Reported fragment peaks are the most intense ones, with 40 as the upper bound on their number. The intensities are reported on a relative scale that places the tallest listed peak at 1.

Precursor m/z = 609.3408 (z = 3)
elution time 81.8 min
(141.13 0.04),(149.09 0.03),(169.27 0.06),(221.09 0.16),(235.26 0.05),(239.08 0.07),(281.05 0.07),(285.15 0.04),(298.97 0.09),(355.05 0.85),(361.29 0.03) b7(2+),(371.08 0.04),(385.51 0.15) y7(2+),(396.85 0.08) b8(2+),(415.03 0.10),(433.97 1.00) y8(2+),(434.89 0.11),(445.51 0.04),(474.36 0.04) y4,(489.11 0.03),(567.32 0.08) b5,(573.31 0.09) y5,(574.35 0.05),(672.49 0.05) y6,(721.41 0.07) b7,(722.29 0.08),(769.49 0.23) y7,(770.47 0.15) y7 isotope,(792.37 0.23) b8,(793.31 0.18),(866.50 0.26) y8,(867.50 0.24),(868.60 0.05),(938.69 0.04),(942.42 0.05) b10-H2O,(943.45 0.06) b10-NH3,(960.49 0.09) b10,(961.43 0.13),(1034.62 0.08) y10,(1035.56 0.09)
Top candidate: HPFNAPGAPAPPVVVSIR - high, 99%
Chemical formula: C85H132N24O21 | Monoisotopic mass: 1824.9999 Da | Mass error: +0.4 ppm | Intensity explained: 51% | Bond coverage: 8 of 17 | Species: Danio rerio | Neutral mass: 1825.001 Da

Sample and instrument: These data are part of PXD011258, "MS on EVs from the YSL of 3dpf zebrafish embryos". The sample was obtained from Danio rerio. The sample: material: extracellular vesicles. The digesting enzyme was trypsin. Instrument used: LTQ Orbitrap. Fragmentation used: HCD. Fragment masses are of low resolution, good to about 0.5 m/z.